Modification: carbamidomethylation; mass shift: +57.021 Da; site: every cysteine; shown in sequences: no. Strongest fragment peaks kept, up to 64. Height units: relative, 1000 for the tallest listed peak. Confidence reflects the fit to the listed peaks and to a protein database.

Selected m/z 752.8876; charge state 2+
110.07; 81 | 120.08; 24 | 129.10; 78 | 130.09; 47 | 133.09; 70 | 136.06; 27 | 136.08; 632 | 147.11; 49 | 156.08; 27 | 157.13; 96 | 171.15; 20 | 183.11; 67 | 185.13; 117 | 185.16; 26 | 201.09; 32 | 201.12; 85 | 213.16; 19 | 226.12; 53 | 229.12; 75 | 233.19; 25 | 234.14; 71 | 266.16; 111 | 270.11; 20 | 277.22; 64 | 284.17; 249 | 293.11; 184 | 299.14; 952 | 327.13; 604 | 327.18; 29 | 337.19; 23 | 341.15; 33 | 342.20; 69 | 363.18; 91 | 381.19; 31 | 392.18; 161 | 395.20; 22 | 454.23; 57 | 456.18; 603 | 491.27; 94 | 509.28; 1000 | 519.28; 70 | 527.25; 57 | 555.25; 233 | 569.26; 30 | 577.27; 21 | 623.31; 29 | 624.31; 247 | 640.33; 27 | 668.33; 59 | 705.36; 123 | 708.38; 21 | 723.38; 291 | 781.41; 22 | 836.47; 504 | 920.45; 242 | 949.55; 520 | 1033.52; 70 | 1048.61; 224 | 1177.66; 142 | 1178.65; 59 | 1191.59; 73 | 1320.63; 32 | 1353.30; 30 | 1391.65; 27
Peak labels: {"y1+": 147.11, "y2+": 234.14, "y5+": 519.28, "y6+": 705.36, "y8+": 920.45, "y9+": 1033.52, "y11+": 1191.59, "y12+": 1320.63, "y13+": 1391.65, "b2+": 185.13, "y1-H2O+": 129.10, "y1-NH3+": 130.09, "b5-H2O+": 454.23, "a2+": 157.13}
Potential peptides:
* IAEGTISQWGEVSK 0.90
Modified residues: none
Calculated mass: 1503.7569 Da
Precursor mass error: +2.5 ppm
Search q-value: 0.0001
Neutral mass: 1503.761 Da

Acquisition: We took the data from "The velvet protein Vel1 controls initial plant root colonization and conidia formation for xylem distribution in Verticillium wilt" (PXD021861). The sample is from Verticillium dahliae JR2. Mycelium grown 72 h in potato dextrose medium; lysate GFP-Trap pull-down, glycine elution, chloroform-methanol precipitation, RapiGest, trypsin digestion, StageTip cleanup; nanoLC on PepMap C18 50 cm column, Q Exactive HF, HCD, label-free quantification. Sample conditions: strain: JR2; material: mycelium; medium: potato dextrose medium; time: 72 h growth; extract: GFP-Trap affinity pull-down. The digest was prepared with trypsin. Which instrument? Q Exactive HF. The peak lists were processed by MaxQuant, which moves fragments of known charge to their 1+ m/z.